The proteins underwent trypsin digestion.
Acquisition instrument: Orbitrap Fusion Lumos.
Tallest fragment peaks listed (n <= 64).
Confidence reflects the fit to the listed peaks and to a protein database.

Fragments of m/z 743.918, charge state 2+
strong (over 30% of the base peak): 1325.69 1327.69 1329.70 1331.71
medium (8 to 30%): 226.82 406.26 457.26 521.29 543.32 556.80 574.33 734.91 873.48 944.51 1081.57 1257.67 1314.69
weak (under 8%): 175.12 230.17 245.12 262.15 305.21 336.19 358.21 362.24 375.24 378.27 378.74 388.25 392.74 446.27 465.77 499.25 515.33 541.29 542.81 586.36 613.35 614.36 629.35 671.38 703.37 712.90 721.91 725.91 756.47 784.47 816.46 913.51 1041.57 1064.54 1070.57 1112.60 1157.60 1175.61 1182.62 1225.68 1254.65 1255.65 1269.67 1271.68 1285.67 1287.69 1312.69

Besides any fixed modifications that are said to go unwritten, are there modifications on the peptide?
Yes, report a TMTpro tag on the N-terminus.

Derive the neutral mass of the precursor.
Neutral mass: 1485.821 Da; formula: (m/z − 1.00728) × 2.

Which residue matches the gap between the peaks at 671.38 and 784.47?
The match is leucine or isoleucine (L/I): gap 113.09, residue mass 113.08.

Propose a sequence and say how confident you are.
(tmtpro)-THAGIEQAISR (very high, 99%)

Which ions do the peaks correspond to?
175.12 y1; 245.12 y2-NH3; 262.15 y2; 305.21 cleaved tag; 358.21 y3-NH3; 375.24 y3; 378.27 a1; 392.74 b5^2; 406.26 b1; 446.27 y4; 457.26 b6^2; 515.33 a2; 521.29 b7^2; 541.29 y10^2; 543.32 b2; 556.80 b8^2; 574.33 y5; 586.36 a3; 613.35 b9^2; 614.36 b3; 671.38 b4; 703.37 y6; 734.91 p-H2O^2; 756.47 a5; 784.47 b5; 816.46 y7; 873.48 y8; 913.51 b6; 944.51 y9; 1041.57 b7; 1064.54 y10-NH3; 1081.57 y10; 1112.60 b8; 1225.68 b9

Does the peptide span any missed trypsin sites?
None were missed.

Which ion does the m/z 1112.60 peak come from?
Ion b8 is the peak at m/z 1112.60: the first 8 residues (THAGIEQA), charge 1+.

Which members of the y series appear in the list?
y1, y2, y3, y4, y5, y6, y7, y8, y9 and y10.